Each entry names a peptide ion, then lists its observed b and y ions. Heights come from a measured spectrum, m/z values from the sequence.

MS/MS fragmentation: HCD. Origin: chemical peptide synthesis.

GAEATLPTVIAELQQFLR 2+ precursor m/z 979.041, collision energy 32
(1414.805 100.0) y12
(1117.636 15.0) y9
(430.193 13.0) b5
(1004.552 12.0) y8
(258.108 10.0) b3
(804.473 6.0) y6
(175.119 5.0) y1
(329.146 5.0) b4
(543.277 5.0) b6
(691.389 5.0) y5
(933.515 5.0) y7
(1216.705 5.0) y10
(1317.753 4.0) y11
(1527.889 4.0) y13
(129.066 3.0) b2
(563.330 3.0) y4

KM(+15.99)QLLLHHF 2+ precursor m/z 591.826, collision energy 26
(303.145 100.0) y2
(509.287 96.0) b8^2
(880.507 68.0) b7
(527.779 44.0) y8^2
(166.086 27.0) y1
(440.204 27.0) y3
(1054.550 22.0) y8
(553.288 21.0) y4
(743.448 20.0) b6
(666.372 18.0) y5
(907.515 18.0) y7
(779.456 13.0) y6
(276.138 11.0) b2
(630.364 10.0) b5
(517.280 9.0) b4
(440.757 8.0) b7^2
(404.196 4.0) b3
(372.228 2.0) b6^2

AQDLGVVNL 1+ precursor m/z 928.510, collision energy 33
(315.130 100.0) b3
(584.304 36.0) b6
(200.103 29.0) b2
(485.235 29.0) b5
(246.145 19.0) y2
(345.213 9.0) y3
(683.372 6.0) b7
(501.303 1.0) y5
(614.387 1.0) y6

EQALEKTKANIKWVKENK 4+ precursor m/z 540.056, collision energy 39
(261.156 100.0) y2
(518.293 93.3) y4
(147.113 86.7) y1
(803.441 71.1) y6
(390.198 64.5) y3
(617.362 57.8) y5
(258.108 24.4) b2
(729.925 24.4) y12^2
(402.224 22.2) y6^2
(615.354 20.0) y10^2
(931.536 20.0) y7
(466.272 15.6) y7^2
(793.972 15.6) y13^2
(634.039 13.3) y16^3
(679.401 13.3) y11^2
(858.494 13.3) y14^2
(610.360 11.1) y15^3
(329.146 8.9) b3
(529.651 8.9) y13^3
(572.665 8.9) y14^3
(1229.700 6.7) y10
(309.184 4.4) y5^2
(522.814 4.4) y8^2
(579.835 4.4) y9^2
(671.037 4.4) b17^3
(1044.620 4.4) y8
(1158.663 4.4) y9
(131.081 2.2) y2^2